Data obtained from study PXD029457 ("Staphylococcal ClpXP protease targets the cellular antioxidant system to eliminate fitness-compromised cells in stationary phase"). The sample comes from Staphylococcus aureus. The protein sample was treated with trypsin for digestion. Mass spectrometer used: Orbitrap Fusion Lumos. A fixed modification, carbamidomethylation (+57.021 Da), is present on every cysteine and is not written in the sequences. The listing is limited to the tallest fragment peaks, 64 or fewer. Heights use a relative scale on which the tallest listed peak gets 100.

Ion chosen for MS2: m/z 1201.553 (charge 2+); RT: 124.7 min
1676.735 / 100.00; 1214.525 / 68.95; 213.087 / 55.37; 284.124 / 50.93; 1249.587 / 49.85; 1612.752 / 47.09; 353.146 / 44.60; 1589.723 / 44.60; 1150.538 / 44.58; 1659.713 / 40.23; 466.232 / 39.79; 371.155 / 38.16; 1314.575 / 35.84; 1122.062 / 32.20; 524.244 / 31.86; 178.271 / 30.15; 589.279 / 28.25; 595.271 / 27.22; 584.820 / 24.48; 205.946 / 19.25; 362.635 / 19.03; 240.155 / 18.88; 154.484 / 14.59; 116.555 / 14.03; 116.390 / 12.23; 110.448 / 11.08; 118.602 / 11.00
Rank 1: EIPDASISFEVFADDLETM[Oxidation]EK
Match probability: 60%
Competing matches: anything else (40%)
Peak annotations:
1676.735 / 100.00 = y14; 1214.525 / 68.95 = y10; 213.087 / 55.37 = unknown; 284.124 / 50.93 = PDA internal; 1249.587 / 49.85 = y11-CH4SO; 1612.752 / 47.09 = unknown; 353.146 / 44.60 = unknown; 1589.723 / 44.60 = y13; 1150.538 / 44.58 = unknown; 1659.713 / 40.23 = y14-NH3; 466.232 / 39.79 = unknown; 371.155 / 38.16 = PDAS internal; 1314.575 / 35.84 = unknown; 1122.062 / 32.20 = unknown; 524.244 / 31.86 = y4; 178.271 / 30.15 = unknown; 589.279 / 28.25 = y5-CH4SO; 595.271 / 27.22 = b6-H2O; 584.820 / 24.48 = unknown; 205.946 / 19.25 = unknown; 362.635 / 19.03 = unknown; 240.155 / 18.88 = unknown; 154.484 / 14.59 = unknown; 116.555 / 14.03 = unknown; 116.390 / 12.23 = unknown; 110.448 / 11.08 = unknown; 118.602 / 11.00 = unknown